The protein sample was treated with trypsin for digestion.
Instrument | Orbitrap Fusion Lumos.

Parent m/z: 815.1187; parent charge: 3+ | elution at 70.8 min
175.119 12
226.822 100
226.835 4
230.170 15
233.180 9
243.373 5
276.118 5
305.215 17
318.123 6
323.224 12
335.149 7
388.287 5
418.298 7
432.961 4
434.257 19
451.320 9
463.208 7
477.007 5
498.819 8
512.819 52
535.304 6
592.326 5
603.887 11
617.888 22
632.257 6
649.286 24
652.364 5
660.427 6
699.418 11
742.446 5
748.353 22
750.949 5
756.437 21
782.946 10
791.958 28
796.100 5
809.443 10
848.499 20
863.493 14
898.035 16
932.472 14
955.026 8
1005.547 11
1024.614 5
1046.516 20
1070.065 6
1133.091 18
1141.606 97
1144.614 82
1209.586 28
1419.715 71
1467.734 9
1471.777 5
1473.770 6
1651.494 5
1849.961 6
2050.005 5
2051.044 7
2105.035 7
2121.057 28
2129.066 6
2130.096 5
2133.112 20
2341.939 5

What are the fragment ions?
mz,ion
175.119,y1 +R
335.149,y2 +C[+57.0215]
463.208,y3 +Q
649.286,y4 +W
748.353,y5 +V
932.472,y7 +AI
1046.516,y8 +N
1209.586,y9 +Y
1419.715,y11 +PI
955.026,y13++ +GK[+304.2071]
1005.547,y14++ +T
434.257,b1 +[+304.2071]-E
535.304,b2 +T
592.326,b3 +G
1024.614,b4 +K[+304.2071]
512.819,b4++
617.888,b6++ +PI
699.418,b7++ +Y
756.437,b8++ +N
791.958,b9++ +A
848.499,b10++ +I
898.035,b11++ +V
318.123,y2-NH3
632.257,y4-NH3
782.946,b9-H2O++
809.443,parent-NH3+++
305.215,cleaved tag

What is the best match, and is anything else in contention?
1. [+304.2071]-ETGK[+304.2071]PIYNAIVWQC[+57.0215]R, probability 99%

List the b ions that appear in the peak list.
b1, b2, b3, b4, b6, b7, b8, b9, b10 and b11.